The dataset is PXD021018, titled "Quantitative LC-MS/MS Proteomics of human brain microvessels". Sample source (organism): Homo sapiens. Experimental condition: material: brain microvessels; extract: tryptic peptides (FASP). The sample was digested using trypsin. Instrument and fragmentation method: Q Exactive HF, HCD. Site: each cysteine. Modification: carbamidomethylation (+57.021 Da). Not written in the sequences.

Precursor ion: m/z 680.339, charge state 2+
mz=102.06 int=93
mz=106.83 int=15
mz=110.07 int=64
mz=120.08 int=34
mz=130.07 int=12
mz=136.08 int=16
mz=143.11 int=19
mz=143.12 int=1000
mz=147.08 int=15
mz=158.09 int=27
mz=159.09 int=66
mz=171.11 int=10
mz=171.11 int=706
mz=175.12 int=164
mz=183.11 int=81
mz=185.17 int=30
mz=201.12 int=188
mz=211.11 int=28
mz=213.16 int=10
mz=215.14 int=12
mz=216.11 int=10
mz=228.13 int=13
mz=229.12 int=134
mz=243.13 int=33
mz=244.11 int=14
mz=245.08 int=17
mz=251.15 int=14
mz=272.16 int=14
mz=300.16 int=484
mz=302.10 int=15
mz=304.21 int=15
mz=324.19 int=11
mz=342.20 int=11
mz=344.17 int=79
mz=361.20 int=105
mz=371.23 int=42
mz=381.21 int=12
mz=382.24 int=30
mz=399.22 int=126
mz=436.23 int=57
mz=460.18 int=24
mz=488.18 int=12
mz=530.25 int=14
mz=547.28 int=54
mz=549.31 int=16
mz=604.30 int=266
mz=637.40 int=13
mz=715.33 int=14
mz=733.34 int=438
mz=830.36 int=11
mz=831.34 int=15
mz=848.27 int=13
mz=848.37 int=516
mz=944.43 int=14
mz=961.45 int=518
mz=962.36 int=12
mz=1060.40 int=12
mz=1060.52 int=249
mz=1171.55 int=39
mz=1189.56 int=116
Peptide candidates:
1. GIEVIDEGWWR (prob. 99%)
Mods: none | Elemental formula: C63H90N16O18 | Intensity explained: 92% | Bond coverage: 9 of 10 | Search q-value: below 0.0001 | Protein: Drebrin-like protein (DBNL, Q9UJU6) | Species: Homo sapiens | Neutral mass: 1358.663 Da | Termini: one end was not made by the enzyme
Ions assigned:
- 175.12: y1
- 361.20: y2
- 547.28: y3
- 604.30: y4
- 733.34: y5
- 848.37: y6
- 961.45: y7
- 1060.52: y8
- 1189.56: y9
- 171.11: b2
- 300.16: b3
- 399.22: b4
- 158.09: y1-NH3
- 344.17: y2-NH3
- 530.25: y3-NH3
- 715.33: y5-H2O
- 830.36: y6-H2O
- 831.34: y6-NH3
- 944.43: y7-NH3
- 1171.55: y9-H2O
- 381.21: b4-H2O
- 143.12: a2
- 272.16: a3
- 371.23: a4
- 185.17: int. VI-CO
- 201.12: int. EV-CO
- 211.11: int. EV-H2O
- 213.16: int. VI
- 215.14: int. IE-CO
- 216.11: int. GW-CO
- 229.12: int. EV
- 243.13: int. IE
- 244.11: int. GW
- 245.08: int. DE
- 302.10: int. DEG
- 324.19: int. IEV-H2O
- 342.20: int. IEV
- 488.18: int. DEGW
- 102.06: imm E
- 159.09: imm W